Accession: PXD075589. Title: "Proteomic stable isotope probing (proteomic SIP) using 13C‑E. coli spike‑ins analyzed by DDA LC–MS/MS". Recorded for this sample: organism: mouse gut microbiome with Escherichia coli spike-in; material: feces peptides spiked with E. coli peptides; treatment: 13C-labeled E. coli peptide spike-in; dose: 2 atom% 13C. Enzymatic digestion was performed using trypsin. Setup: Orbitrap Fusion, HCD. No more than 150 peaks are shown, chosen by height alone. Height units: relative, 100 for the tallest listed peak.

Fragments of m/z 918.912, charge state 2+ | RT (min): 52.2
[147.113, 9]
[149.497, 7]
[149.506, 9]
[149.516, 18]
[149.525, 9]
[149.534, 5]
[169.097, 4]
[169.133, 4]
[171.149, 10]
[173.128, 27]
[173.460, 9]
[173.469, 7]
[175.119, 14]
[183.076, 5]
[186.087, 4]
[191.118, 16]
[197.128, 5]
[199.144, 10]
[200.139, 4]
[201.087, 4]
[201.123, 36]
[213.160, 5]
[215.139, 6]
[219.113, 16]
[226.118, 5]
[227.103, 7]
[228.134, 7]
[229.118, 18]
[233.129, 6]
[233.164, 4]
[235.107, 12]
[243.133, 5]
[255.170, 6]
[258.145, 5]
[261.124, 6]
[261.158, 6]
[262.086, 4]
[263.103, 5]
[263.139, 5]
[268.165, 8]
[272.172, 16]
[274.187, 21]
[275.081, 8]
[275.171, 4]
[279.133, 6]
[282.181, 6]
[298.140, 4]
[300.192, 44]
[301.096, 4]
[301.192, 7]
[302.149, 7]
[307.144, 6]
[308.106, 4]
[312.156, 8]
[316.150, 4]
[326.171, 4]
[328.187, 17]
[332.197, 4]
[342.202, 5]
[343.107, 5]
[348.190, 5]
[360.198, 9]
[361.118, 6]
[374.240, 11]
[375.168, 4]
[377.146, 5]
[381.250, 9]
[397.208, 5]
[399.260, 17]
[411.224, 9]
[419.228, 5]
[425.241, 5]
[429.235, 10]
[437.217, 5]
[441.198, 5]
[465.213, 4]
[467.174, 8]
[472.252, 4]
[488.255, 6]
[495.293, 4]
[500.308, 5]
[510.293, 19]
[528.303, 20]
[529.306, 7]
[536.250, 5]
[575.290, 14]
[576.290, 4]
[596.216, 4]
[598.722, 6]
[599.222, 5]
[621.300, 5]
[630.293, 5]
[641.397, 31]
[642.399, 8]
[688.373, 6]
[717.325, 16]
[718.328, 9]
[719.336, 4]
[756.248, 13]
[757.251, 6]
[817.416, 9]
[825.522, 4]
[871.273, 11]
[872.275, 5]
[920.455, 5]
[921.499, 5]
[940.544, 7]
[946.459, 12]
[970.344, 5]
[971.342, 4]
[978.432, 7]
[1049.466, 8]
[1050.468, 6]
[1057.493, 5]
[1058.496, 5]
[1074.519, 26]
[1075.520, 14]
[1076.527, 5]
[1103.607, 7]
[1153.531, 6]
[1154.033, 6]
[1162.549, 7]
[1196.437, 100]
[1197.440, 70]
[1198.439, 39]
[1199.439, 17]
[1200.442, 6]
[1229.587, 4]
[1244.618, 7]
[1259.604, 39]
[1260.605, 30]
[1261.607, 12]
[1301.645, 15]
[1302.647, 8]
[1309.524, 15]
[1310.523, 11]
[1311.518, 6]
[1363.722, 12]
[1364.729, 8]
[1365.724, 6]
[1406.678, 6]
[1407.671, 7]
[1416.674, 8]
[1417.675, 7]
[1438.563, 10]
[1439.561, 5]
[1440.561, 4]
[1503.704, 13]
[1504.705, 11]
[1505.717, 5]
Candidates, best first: {"SIVVEIPEVDC[+57.0215]EC[+57.0215]C[+57.0215]K": "near certain"}
Theoretical neutral mass: 1835.8104 Da | Bond coverage: 12 of 14 | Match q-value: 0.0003 | Neutral mass: 1835.809 Da | Order taken from the database: S1-I2, P7-E8
Peak labels: 147.113 -> y1 +K; 307.144 -> y2 +C[+57.0215]; 467.174 -> y3 +C[+57.0215]; 596.216 -> y4 +E; 756.248 -> y5 +C[+57.0215]; 871.273 -> y6 +D; 970.344 -> y7 +V; 1196.437 -> y9 +PE; 598.722 -> y9++; 1309.524 -> y10 +I; 1438.563 -> y11 +E; 201.123 -> b2 +SI; 300.192 -> b3 +V; 399.260 -> b4 +V; 528.303 -> b5 +E; 282.181 -> b3-H2O; 381.250 -> b4-H2O; 510.293 -> b5-H2O; 173.128 -> a2; 500.308 -> a5; 326.171 -> int(PEV); 328.187 -> int(VVE); 342.202 -> int(VEI); 441.198 -> int(PEVD); 301.192 -> b3 13C; 529.306 -> b5 13C; 599.222 -> y9++ 13C; 757.251 -> y5 13C; 872.275 -> y6 13C; 971.342 -> y7 13C; 1197.440 -> y9 13C; 1198.439 -> y9 13C2; 1199.439 -> y9 13C3; 1310.523 -> y10 13C; 1311.518 -> y10 13C2; 1439.561 -> y11 13C; 1440.561 -> y11 13C2